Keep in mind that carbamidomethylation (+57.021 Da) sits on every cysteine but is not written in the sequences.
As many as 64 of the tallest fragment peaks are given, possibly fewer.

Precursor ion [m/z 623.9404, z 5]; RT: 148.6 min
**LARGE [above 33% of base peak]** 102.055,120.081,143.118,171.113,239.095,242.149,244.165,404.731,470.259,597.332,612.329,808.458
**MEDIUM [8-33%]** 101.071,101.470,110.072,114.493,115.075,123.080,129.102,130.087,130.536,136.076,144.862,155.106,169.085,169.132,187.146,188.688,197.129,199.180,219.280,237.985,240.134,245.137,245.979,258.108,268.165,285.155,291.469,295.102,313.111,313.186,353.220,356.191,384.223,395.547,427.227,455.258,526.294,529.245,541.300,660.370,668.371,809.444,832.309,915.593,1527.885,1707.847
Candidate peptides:
#1 AVAAAAAAAVTPAAIAAATTTLAQEEPVAAPEPK with an M+1 precursor - good
Mods: none | Calculated monoisotopic mass: 3113.6608 Da | Protein match: Serine/arginine repetitive matrix protein 1 (SRRM1, Q8IYB3) | Residues: 836-869 | Organism: Homo sapiens
Fragment assignments:
101.071: imm Q
102.055: imm E
129.102: y1-H2O
130.087: y1-NH3
143.118: a2
169.132: int. PV-CO
171.113: b2
197.129: int. PV
240.134: int. PAA
242.149: b3
244.165: y2
258.108: int. QE
268.165: int. PVA
285.155: int. AAAA
313.186: b4
353.220: int. PAAI
384.223: b5
404.731: y8^2
455.258: b6
470.259: y4
526.294: b7
541.300: y5
597.332: b8
612.329: y6
668.371: b9
808.458: y8

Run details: The sample under study is from Homo sapiens. Recorded for this sample: strain: primary erythroid progenitor (CFU-E) cells; material: whole cell lysate; clinical group: healthy donor; treatment: unstimulated, growth factor deprived; method: label-free LC-MS/MS, Q Exactive. Proteolysis was carried out with trypsin. Spectra were acquired by HCD fragmentation.